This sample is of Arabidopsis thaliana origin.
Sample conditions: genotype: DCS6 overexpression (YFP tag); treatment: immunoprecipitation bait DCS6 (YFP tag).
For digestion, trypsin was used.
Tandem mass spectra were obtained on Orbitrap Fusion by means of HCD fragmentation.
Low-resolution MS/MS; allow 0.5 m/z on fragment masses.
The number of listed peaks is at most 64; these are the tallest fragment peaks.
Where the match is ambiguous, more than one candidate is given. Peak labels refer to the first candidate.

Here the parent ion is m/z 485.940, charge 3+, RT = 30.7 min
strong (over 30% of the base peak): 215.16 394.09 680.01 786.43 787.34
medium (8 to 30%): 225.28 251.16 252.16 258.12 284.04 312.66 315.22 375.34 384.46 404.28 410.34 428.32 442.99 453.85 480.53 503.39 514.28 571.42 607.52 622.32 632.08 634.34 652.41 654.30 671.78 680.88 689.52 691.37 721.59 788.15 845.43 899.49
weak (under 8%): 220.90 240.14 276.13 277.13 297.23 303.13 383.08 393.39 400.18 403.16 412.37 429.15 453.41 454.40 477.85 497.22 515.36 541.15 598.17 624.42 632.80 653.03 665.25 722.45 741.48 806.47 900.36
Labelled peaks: 276.13 is y(2) +EK | 404.28 is y(3) +K | 503.39 is y(4) +V | 252.16 is y(4)++ | 689.52 is y(6) +GE | 786.43 is y(7) +P | 394.09 is y(7)++ | 899.49 is y(8) +I | 514.28 is y(9)++ +K | 607.52 is y(11)++ +GE | 384.46 is b(7)++ | 258.12 is y(2)-H2O | 652.41 is b(6)-H2O | 375.34 is b(7)-H2O++ | 806.47 is b(8)-H2O | 215.16 is a(2) | 787.34 is y(7) 13C | 900.36 is y(8) 13C
Proposed peptides:
* ELGEKIPGEVKEK, probability 99%
Share of listed intensity explained: 50%
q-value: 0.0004
Precursor neutral mass: 1454.798 Da